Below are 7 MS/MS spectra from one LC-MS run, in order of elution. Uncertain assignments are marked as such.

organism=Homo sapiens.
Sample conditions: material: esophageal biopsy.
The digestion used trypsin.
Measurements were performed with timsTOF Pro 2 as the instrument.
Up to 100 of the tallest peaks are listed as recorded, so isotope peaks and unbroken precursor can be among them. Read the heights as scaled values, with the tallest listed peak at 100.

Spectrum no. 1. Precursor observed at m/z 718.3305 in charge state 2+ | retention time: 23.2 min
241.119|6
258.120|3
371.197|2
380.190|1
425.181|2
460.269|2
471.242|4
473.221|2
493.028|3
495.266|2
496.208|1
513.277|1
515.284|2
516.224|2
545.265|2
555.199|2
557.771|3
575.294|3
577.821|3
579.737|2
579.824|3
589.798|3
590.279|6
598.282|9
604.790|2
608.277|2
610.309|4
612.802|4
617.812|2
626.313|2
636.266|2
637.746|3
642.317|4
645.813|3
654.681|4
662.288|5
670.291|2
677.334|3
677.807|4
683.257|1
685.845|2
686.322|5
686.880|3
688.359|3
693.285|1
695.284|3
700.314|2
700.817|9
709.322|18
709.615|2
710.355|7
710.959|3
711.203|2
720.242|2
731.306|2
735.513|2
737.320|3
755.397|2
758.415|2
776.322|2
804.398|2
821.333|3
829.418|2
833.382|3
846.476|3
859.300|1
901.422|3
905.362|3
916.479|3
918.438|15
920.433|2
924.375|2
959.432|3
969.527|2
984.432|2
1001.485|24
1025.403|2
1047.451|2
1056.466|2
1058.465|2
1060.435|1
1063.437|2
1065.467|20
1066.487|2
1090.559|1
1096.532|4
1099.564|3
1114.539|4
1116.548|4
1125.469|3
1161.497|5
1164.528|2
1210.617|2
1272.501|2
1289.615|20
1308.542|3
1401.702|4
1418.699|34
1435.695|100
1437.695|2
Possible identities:
1. EQIM(+15.99)M(+31.99)LEHTQK - good
Monoisotopic mass: 1434.6483 Da
Precursor error: -1.3 ppm
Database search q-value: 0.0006
Species: Homo sapiens
Peaks accounted for: 371.197 [b3], 495.266 [y4-H2O], 513.277 [y4], 636.266 [b10-H2O(2+)], 642.317 [y5], 709.322 [prec-H2O(2+)], 755.397 [y6], 776.322 [b6-H2O], 901.422 [y7-NH3], 905.362 [b7-H2O], 918.438 [y7], 1047.451 [y8-H2O], 1060.435 [b8], 1065.467 [y8], 1161.497 [b9], 1272.501 [b10-NH3]

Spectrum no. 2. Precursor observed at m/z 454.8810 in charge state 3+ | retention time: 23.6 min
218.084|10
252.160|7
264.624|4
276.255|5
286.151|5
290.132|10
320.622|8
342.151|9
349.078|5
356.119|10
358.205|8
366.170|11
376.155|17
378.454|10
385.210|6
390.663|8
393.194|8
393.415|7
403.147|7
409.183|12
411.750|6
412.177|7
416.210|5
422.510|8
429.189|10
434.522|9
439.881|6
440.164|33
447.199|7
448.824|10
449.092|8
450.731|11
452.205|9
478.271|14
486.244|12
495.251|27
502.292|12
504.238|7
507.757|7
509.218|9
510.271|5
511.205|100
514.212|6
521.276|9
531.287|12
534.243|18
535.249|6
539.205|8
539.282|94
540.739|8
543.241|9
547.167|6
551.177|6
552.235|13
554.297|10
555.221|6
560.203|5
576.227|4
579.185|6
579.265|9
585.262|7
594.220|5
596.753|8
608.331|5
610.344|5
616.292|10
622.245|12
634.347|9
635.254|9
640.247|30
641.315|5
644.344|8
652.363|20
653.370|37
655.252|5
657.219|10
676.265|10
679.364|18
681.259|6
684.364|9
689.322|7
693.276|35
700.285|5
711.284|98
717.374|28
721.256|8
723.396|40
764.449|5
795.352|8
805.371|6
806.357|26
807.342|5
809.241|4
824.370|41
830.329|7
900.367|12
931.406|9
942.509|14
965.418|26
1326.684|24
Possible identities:
1. SKAEAEALYQTK and an aluminium ion in place of three protons (+23.958 Da), position not fixed by the fragments - tentative
Peaks accounted for: 320.622 [b6(2+)], 358.205 [y3-H2O], 412.177 [a4], 440.164 [b4], 511.205 [b5], 521.276 [y4-H2O], 539.282 [y4], 622.245 [b6-H2O], 634.347 [y5-H2O], 640.247 [b6], 652.363 [y5], 693.276 [b7-H2O], 711.284 [b7], 723.396 [y6], 806.357 [b8-H2O], 807.342 [b8-NH3], 824.370 [b8]

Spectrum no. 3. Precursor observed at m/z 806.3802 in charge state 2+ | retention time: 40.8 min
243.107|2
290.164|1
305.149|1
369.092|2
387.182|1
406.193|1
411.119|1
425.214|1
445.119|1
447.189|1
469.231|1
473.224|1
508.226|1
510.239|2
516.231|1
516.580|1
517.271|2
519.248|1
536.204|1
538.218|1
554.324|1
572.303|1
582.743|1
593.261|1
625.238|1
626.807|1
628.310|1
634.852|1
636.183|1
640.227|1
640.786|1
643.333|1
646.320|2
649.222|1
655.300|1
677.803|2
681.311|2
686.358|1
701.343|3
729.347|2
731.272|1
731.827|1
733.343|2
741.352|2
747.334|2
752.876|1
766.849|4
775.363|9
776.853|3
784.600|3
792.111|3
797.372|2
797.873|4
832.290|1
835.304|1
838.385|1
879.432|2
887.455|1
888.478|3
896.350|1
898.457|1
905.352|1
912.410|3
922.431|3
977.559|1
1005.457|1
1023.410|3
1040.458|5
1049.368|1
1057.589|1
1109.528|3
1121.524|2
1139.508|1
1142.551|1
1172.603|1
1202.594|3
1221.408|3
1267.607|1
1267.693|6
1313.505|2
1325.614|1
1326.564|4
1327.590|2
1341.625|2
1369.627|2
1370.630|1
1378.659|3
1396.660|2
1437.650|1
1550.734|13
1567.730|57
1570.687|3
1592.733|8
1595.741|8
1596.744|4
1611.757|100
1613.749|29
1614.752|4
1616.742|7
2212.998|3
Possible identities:
1. TNEKVELQELNDR, carrying an aluminium ion in place of three protons (+23.958 Da) at an undetermined site - tentative
Peaks accounted for: 517.271 [y4], 572.303 [b5], 797.372 [prec-H2O(2+)], 797.873 [prec-NH3(2+)], 838.385 [b7], 887.455 [y7], 1040.458 [y8], 1267.607 [y10], 1378.659 [y11-H2O], 1396.660 [y11], 1437.650 [b12], 1611.757 [prec]

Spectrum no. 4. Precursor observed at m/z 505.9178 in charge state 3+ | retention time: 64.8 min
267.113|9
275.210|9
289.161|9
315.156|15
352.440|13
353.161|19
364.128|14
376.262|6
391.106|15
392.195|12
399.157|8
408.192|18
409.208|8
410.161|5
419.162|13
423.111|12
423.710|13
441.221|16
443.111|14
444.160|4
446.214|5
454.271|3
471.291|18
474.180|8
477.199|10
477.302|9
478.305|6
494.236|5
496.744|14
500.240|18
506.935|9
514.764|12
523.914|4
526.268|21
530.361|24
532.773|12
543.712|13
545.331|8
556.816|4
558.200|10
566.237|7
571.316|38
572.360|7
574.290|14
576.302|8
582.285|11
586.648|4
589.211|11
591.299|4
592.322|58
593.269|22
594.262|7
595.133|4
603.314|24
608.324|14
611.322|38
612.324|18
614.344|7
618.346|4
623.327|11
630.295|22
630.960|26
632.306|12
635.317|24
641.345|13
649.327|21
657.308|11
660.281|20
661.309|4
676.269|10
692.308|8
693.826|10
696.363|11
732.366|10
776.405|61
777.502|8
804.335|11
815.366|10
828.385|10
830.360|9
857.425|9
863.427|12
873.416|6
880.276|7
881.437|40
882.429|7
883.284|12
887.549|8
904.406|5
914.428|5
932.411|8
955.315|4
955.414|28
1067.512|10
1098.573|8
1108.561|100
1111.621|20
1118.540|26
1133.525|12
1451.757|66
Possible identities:
1. M(+15.99)FIGGLSW(+15.99)DTTKK - fair
Peaks accounted for: 267.113 [a2], 275.210 [y2], 376.262 [y3], 408.192 [b3], 441.221 [y7(2+)], 477.302 [y4], 478.305 [y4 iso1], 500.240 [prec-NH3(3+)], 526.268 [y9(2+)], 592.322 [y5], 611.322 [y11(2+)], 635.317 [b6], 776.405 [y6-H2O], 863.427 [y7-H2O], 881.437 [y7], 1108.561 [y10]

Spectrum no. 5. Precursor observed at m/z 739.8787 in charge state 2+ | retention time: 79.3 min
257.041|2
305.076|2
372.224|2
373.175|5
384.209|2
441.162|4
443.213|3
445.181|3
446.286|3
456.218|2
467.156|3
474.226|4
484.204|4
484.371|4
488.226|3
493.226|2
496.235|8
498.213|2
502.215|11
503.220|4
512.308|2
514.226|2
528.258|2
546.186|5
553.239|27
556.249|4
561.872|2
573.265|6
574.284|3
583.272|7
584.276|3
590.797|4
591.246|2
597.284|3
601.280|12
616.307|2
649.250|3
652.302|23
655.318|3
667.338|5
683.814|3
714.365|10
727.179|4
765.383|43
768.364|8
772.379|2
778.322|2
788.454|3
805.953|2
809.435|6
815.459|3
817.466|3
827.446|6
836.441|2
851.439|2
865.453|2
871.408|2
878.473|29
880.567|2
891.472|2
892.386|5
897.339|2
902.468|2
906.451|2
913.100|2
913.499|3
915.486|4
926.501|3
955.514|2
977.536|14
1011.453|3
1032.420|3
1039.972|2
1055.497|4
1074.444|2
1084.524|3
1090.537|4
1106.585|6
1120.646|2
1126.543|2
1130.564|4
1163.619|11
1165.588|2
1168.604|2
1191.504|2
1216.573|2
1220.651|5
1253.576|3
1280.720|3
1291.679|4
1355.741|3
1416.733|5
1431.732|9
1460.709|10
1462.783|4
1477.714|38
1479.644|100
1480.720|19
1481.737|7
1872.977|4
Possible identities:
1. SDIGEVILVGGM(+31.99)TR - good
Monoisotopic mass: 1477.7446 Da
Precursor error: -1.2 ppm
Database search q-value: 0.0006
Species: Homo sapiens
Peaks accounted for: 373.175 [b4], 484.204 [b5-H2O], 502.215 [b5], 503.220 [b5 iso1], 553.239 [y5], 583.272 [b6-H2O], 584.276 [b6-H2O iso1], 601.280 [b6], 652.302 [y6], 714.365 [b7], 765.383 [y7], 809.435 [b8-H2O], 827.446 [b8], 878.473 [y8], 926.501 [b9], 977.536 [y9], 1106.585 [y10], 1163.619 [y11]

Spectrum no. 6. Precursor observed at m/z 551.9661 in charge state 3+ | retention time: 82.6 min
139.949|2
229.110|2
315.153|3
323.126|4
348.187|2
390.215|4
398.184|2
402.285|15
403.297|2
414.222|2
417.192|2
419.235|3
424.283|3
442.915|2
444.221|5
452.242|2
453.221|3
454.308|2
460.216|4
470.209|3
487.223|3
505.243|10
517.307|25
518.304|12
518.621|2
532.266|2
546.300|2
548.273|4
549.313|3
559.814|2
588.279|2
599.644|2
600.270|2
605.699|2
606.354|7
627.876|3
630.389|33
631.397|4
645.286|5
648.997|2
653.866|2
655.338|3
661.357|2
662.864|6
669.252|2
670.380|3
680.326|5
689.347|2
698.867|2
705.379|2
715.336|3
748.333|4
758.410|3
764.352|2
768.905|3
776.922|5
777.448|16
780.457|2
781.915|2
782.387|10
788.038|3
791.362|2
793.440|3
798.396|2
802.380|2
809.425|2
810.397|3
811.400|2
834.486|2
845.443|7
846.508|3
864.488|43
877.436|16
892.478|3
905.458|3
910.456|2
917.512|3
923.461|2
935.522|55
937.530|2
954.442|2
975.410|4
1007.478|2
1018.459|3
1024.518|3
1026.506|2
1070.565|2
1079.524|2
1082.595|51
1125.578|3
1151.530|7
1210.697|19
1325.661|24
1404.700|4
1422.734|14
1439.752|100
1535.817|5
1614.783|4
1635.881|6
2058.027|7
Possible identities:
1. TLN(+0.98)NKFASFIDKVR - good
Monoisotopic mass: 1652.8886 Da
Precursor error: -7.3 ppm
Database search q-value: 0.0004
Peaks accounted for: 348.187 [int(SFI)], 402.285 [y3], 517.307 [y4], 546.300 [prec-NH3(3+)], 630.389 [y5], 631.397 [y5 iso1], 653.866 [y11-H2O(2+)], 662.864 [y11(2+)], 776.922 [y13(2+)], 777.448 [y6], 864.488 [y7], 877.436 [b8], 917.512 [y8-H2O], 935.522 [y8], 1007.478 [b9-NH3], 1024.518 [b9], 1082.595 [y9], 1210.697 [y10], 1422.734 [y12-NH3], 1439.752 [y12], 1535.817 [y13-NH3]

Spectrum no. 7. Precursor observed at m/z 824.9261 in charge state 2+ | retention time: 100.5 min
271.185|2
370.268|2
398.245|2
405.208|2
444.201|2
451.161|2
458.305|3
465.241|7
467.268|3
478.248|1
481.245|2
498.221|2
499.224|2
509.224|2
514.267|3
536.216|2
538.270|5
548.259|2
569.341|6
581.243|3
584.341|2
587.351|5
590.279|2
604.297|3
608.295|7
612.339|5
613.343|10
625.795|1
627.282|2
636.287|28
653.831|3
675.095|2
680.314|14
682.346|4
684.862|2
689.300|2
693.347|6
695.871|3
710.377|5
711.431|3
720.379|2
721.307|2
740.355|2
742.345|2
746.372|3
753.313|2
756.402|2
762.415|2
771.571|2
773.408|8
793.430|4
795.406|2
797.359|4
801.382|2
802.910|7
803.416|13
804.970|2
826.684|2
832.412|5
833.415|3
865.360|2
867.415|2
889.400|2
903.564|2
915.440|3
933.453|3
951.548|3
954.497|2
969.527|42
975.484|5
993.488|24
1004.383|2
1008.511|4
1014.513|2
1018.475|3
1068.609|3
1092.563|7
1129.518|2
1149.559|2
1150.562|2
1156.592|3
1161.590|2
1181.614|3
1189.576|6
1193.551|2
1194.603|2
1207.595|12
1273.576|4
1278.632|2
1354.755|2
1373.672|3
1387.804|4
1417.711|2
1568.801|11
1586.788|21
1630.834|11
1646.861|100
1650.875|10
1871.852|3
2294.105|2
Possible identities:
1. TGAIVDVPVGEELLGR, carrying an aluminium ion in place of three protons (+23.958 Da) at an undetermined site - good
Species: Homo sapiens
Peaks accounted for: 458.305 [y4], 569.341 [y5-H2O], 581.243 [b6], 587.351 [y5], 604.297 [y11(2+)], 653.831 [y12(2+)], 680.314 [b7], 710.377 [y13(2+)], 756.402 [y7-NH3], 773.408 [y7], 915.440 [b10-H2O], 933.453 [b10], 969.527 [y9], 1068.609 [y10], 1189.576 [y11-H2O], 1207.595 [y11], 1417.711 [b14]